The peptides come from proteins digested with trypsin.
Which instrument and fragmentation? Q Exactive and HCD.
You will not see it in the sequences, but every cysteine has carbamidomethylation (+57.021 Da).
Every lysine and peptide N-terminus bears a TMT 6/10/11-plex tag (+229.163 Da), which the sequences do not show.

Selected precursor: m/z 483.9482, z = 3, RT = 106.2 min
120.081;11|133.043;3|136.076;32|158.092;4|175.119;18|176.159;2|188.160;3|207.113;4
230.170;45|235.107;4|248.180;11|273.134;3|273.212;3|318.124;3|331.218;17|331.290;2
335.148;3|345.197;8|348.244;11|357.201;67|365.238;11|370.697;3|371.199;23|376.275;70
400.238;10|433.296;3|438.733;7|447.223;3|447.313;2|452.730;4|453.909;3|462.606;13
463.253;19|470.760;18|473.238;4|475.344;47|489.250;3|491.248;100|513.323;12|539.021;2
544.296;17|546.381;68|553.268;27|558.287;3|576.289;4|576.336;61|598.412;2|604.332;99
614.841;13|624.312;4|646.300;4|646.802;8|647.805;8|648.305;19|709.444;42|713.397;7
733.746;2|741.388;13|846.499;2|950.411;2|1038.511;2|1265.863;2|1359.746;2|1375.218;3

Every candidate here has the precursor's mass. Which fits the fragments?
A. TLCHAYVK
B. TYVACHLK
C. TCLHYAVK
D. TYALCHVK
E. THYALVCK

TCLHYAVK, labeled C. Matches among the b and y ions: 8 for A, 2 for B, 11 for C, 3 for D and 2 for E.

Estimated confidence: 99%
Fragment ions:
133.043,C(cam) immonium
136.076,Y immonium
207.113,YA-CO internal
230.170,whole tag
235.107,YA internal
331.218,b_1
371.199,b_4++
376.275,y_1
452.730,b_5++
463.253,a_2
473.238,b_2-H2O
475.344,y_2
491.248,b_2
546.381,y_3
576.336,a_3
604.332,b_3
709.444,y_4
713.397,a_4
741.388,b_4
846.499,y_5